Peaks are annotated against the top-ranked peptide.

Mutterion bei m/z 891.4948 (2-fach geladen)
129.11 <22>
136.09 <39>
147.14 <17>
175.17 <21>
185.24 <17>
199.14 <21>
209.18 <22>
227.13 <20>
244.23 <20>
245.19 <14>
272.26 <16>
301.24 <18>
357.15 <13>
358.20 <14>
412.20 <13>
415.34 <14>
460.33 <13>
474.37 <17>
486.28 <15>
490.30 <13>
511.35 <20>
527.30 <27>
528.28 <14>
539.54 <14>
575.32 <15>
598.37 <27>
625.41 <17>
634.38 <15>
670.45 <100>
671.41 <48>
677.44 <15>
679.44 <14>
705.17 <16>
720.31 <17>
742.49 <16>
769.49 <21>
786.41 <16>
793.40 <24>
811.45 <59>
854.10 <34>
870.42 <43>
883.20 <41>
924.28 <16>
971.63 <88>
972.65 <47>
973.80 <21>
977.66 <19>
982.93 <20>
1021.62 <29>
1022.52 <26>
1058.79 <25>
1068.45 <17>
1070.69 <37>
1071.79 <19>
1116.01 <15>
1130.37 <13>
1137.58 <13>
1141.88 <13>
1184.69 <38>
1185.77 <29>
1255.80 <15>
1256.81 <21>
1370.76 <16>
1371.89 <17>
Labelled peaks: y1 (175.17), a2 (199.14), b2-H2O (209.18), b2 (227.13), b4 (412.20), y4 (474.37), y9++ (486.28), b5 (527.30), b6 (598.37), y6 (670.45), y6 isotope (671.41), y7 (769.49), b8-H2O (793.40), b8 (811.45), y8 (870.42), y9 (971.63), y9 isotope (972.65), y10 (1070.69), y10 isotope (1071.79), y11 (1184.69), y11 isotope (1185.77), y12 (1255.80), y13 (1370.76), y13 isotope (1371.89)
Best hit: [Acetyl]-LAGQDANVTTVPVSVLR
Confidence: 65%
Neutral mass: 1780.975 Da

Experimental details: This one is from Arabidopsis thaliana. Recorded for this sample: material: seedlings; time: 10 days old. The protease used was trypsin. Measurements were performed with Orbitrap Fusion as the instrument. The fragment scans are low resolution (about ±0.5 m/z).